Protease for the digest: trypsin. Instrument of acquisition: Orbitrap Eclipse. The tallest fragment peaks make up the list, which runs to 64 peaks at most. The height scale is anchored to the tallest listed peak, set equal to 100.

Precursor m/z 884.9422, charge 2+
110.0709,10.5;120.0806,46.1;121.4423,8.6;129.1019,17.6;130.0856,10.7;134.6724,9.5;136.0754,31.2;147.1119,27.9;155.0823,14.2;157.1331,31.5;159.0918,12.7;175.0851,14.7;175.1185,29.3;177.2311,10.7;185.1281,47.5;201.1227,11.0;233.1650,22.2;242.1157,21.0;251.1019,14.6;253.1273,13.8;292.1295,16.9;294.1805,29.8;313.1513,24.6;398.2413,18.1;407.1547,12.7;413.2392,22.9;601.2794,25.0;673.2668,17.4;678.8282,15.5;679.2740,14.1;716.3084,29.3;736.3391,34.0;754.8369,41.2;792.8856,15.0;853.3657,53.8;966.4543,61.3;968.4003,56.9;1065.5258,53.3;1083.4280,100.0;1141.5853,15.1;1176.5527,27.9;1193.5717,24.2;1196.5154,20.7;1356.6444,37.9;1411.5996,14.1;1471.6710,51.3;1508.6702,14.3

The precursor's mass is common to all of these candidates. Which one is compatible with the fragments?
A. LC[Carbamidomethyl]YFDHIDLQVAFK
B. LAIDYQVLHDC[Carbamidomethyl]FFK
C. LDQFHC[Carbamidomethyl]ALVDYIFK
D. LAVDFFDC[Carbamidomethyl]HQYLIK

B, peptide LAIDYQVLHDC[Carbamidomethyl]FFK.

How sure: 99%
Marked peaks:
147.1119	y1
294.1805	y2
601.2794	y4
716.3084	y5
853.3657	y6
966.4543	y7
1065.5258	y8
1193.5717	y9
1356.6444	y10
678.8282	y10 2+
1471.6710	y11
736.3391	y11 2+
792.8856	y12 2+
185.1281	b2
413.2392	b4
129.1019	y1-H2O
130.0856	y1-NH3
1176.5527	y9-NH3
157.1331	a2
292.1295	internal YQ
407.1547	internal DYQ
110.0709	immonium H
120.0806	immonium F
136.0754	immonium Y